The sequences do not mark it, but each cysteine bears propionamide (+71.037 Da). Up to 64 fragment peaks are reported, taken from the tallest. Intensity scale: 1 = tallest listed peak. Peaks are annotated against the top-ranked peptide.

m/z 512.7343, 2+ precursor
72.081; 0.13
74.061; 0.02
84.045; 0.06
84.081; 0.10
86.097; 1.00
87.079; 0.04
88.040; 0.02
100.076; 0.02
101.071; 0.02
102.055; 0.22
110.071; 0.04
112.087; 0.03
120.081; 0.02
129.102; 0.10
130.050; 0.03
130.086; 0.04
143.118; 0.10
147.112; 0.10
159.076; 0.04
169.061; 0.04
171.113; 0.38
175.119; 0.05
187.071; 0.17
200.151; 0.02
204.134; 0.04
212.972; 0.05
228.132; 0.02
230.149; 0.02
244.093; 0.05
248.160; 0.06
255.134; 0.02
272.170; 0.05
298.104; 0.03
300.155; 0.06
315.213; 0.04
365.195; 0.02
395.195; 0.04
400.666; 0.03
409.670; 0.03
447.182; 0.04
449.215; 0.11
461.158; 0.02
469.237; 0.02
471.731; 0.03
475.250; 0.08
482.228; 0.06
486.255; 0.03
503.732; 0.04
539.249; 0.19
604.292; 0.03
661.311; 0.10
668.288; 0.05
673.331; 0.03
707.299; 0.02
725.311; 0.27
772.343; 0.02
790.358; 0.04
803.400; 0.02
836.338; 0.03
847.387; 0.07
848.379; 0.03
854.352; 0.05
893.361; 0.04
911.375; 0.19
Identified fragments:
- y1, 147.112
- y2, 248.160
- y3, 395.195
- y4, 482.228
- y5, 539.249
- y6, 668.288
- y7, 725.311
- y8, 854.352
- y9, 911.375
- b2, 171.113
- b3, 300.155
- y1-H2O, 129.102
- y1-NH3, 130.086
- y2-H2O, 230.149
- y5-CH4SO, 475.250
- y6-CH4SO, 604.292
- y7-CH4SO, 661.311
- y7-H2O, 707.299
- y8-CH4SO, 790.358
- y8-H2O, 836.338
- y9-H2O, 893.361
- y9-H2O(2+), 447.182
- a2, 143.118
- prec-H2O(2+), 503.732
- internal GE-CO, 159.076
- internal GE-H2O, 169.061
- internal GE, 187.071
- internal GEG, 244.093
- imm(T), 74.061
- imm(E-H2O), 84.045
- imm(K-NH3), 84.081
- imm(L/I), 86.097
- imm(E), 102.055
ID: LGEGEGSM[+15.9949]TK
ID confidence: confident, 99%
Mods: oxidation on M8 | Calculated mass: 1023.4543 Da | Precursor mass error: -0.2 ppm | Bonds covered: 9 of 9 | Precursor neutral mass: 1023.454 Da | Order not shown by the fragments: none

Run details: The sample material stems from Bos taurus. The sample: strain: German Holstein; material: kidney cortex and medulla; medium: total mixed ration, 15% crude protein. Digest: trypsin. Measured on Q Exactive HF.